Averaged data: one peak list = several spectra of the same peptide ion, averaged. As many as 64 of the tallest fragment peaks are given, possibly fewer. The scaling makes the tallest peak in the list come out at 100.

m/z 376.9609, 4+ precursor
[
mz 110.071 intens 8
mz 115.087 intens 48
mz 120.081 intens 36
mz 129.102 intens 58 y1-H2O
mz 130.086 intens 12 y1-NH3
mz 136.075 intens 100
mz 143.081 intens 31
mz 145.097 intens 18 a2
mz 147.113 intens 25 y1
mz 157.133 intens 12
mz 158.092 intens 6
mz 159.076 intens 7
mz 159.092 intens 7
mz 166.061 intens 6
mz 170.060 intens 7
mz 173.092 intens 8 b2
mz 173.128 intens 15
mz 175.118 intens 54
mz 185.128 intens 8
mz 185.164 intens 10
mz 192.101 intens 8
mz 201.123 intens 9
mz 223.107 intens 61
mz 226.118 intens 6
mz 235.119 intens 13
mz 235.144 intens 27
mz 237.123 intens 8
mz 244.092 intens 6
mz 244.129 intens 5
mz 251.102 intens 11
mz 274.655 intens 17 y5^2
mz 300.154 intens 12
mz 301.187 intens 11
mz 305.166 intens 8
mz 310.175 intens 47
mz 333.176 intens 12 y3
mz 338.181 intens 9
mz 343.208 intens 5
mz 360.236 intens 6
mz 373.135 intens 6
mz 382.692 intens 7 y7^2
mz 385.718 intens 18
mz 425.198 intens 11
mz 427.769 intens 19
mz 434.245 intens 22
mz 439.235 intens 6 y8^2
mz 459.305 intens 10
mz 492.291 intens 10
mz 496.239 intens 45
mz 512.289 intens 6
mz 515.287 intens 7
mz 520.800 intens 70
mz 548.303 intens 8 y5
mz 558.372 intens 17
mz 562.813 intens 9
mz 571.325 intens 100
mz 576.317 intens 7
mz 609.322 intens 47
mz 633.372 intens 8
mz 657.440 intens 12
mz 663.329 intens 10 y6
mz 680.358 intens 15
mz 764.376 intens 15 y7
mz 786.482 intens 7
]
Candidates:
- TADKLVLTDSKGEK, probability 0.90
Chemical formula: C64H113N17O24 | Calculated mass: 1503.8144 Da | Matched intensity: 16% | Cleavages seen: 7 of 13 | From protein: Lipoprotein NlpE (nlpE, P40710) | Residues: 94-107

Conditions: The sample was sourced from Escherichia coli. For these spectra the fragmentation method was HCD.